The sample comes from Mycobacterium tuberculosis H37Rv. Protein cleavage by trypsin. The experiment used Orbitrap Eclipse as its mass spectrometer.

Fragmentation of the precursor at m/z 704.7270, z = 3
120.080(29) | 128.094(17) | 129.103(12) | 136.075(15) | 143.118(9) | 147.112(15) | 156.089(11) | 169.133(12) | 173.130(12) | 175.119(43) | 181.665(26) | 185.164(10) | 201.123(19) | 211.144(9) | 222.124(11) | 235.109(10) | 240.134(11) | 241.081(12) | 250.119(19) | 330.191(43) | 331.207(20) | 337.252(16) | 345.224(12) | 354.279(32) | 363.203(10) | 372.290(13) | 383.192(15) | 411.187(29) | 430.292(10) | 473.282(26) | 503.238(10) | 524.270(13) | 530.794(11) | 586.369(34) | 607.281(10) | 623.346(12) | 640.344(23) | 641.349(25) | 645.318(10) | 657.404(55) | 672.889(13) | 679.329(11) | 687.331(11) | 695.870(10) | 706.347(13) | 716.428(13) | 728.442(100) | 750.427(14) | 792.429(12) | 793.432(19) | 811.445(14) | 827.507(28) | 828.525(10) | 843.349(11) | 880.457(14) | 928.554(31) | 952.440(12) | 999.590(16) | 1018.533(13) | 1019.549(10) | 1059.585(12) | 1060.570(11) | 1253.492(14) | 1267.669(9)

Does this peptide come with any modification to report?
None to report.

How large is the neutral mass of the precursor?
2111.159 Da, obtained as 3 × (m/z − 1.00728).

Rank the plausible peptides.
#1 EEGLLVGISSGAATVAALQVAR [0.99]

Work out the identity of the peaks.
{"int. IS-CO": 173.130, "y1": 175.119, "int. IS": 201.123, "b2-H2O": 241.081, "y3": 345.224, "b4-H2O": 411.187, "y4": 473.282, "b5-H2O": 524.270, "y5": 586.369, "b6": 641.349, "y6": 657.404, "y7": 728.442, "y8": 827.507, "y9": 928.554, "y10": 999.590}

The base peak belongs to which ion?
The ion y7 accounts for m/z 728.442: the last 7 residues (AALQVAR), charge 1+.

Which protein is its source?
O-acetylserine sulfhydrylase (cysK1, P9WP55), residues 258 to 279.